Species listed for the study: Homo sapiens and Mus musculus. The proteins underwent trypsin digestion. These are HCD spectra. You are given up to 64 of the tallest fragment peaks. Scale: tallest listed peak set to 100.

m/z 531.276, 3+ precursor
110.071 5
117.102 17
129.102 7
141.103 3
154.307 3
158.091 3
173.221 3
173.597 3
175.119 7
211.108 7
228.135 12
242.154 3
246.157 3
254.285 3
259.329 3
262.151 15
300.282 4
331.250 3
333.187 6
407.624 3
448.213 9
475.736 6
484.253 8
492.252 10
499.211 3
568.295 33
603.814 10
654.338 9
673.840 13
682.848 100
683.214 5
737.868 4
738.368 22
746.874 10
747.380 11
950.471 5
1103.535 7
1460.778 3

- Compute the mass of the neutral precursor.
  The m/z less the proton mass (1.00728), all multiplied by 3, is 1590.806 Da.

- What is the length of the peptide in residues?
  Peptide length = 15 residues.

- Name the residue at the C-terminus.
  Arginine [R].

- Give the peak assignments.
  {"175.119": "y1 +R", "262.151": "y2 +S", "484.253": "y8^2+", "568.295": "y10^2+ +PA", "603.814": "y11^2+ +A", "654.338": "y12^2+ +T", "682.848": "y13^2+ +G", "746.874": "y14^2+ +Q", "228.135": "b2 +VQ", "158.091": "y1-NH3", "950.471": "y8-NH3", "475.736": "y8-NH3^2+", "673.840": "y13-H2O^2+", "737.868": "y14-H2O^2+", "738.368": "y14-NH3^2+", "211.108": "b2-NH3", "747.380": "y14^2+ iso1"}

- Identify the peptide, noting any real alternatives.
  1) VQGTAPAPERPPESR | 0.99

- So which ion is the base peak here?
  The peak at m/z 682.848 belongs to y13^2+, i.e. the last 13 residues (GTAPAPERPPESR), charge 2+.

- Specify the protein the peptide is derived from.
  Rho GTPase-activating protein 32 (Arhgap32, Q811P8, Mus musculus), residues 1342 to 1356.